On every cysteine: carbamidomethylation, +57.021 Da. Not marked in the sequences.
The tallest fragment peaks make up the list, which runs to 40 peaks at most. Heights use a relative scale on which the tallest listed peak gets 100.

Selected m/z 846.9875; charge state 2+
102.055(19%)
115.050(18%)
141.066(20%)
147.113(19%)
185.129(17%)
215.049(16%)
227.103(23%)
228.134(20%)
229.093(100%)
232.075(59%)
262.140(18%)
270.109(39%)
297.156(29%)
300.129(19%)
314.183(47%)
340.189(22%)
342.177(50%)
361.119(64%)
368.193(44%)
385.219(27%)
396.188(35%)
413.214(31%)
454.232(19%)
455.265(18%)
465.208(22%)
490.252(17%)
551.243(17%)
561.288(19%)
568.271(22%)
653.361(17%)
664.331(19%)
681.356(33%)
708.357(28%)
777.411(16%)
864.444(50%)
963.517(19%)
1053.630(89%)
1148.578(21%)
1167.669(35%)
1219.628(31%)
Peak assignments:
imm E	102.055
b2	115.050
y1	147.113
b3	229.093
a4	314.183
internal PEL	340.189
b4	342.177
a5	385.219
b5-NH3	396.188
b5	413.214
internal LNPE	454.232
internal LNNL	455.265
internal PELNN	568.271
internal PELNNL	681.356
y9	1053.630
y10	1167.669
Proposed peptides:
1. GGNIALNPELNNLIIK (confidence 0.90)
Mods: none
Elemental formula: C75H129N21O23
Calculated monoisotopic mass: 1691.9570 Da
Precursor error: +2.0 ppm
Explained intensity: 47%
Cleavages seen: 7 of 15
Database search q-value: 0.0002
Protein match: pyridoxal kinase (thiD, S6A379)
Measured neutral mass: 1691.960 Da
Residues whose order the peaks leave open: P8-I15
Another precursor seems to contribute: ACEIANAVGVFAEVDK [z=2] - b2 232.075, y2 262.140, b3 361.119, y4 490.252, y5 561.288, y6 708.357, y8 864.444, y9 963.517, y12 1219.628

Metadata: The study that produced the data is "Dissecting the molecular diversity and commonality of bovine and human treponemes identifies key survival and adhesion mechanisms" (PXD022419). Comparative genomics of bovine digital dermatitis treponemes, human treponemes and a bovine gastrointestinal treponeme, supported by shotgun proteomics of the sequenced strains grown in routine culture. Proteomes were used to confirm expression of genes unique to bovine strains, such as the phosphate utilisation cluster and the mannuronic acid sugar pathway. Sample details: organism: Treponema pedis; material: cell pellet. The digesting enzyme was trypsin. Run on Q Exactive.